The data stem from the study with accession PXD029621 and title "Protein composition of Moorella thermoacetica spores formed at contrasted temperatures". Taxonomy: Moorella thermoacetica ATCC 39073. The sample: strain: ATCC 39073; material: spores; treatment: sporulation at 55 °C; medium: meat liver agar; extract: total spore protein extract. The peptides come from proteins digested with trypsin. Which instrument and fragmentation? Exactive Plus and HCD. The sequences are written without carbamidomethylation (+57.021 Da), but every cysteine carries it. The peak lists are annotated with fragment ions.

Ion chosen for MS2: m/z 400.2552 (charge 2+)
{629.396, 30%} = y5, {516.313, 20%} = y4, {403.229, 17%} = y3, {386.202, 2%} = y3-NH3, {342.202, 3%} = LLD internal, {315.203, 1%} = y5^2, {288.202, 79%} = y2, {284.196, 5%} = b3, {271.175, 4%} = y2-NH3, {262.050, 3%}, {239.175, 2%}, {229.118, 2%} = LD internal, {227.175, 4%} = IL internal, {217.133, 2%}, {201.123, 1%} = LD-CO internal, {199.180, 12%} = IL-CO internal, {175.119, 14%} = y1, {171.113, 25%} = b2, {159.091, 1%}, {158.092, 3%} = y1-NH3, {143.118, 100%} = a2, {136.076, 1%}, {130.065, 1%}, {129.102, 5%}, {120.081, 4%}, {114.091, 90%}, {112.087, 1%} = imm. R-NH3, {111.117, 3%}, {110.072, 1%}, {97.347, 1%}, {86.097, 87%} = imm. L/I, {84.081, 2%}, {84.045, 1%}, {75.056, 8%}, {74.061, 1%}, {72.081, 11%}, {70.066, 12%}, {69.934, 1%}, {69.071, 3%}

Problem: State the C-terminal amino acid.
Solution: R, arginine.

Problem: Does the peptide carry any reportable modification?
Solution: No, none.

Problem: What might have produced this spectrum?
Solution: GILLDLR - strong

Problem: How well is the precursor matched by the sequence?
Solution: Theory gives m/z 400.2554; the error is then -0.6 ppm.

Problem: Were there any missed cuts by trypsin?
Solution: None.

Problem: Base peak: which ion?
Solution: The annotation at m/z 143.118 is a2, which stands for the first 2 residues (GI), charge 1+, minus CO.

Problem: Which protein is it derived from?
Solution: Uroporphyrinogen decarboxylase (URO-D) domain-containing protein (Moth_1317, Q2RIV9), residues 203 to 209 (not unique: other genes encoding it, 5).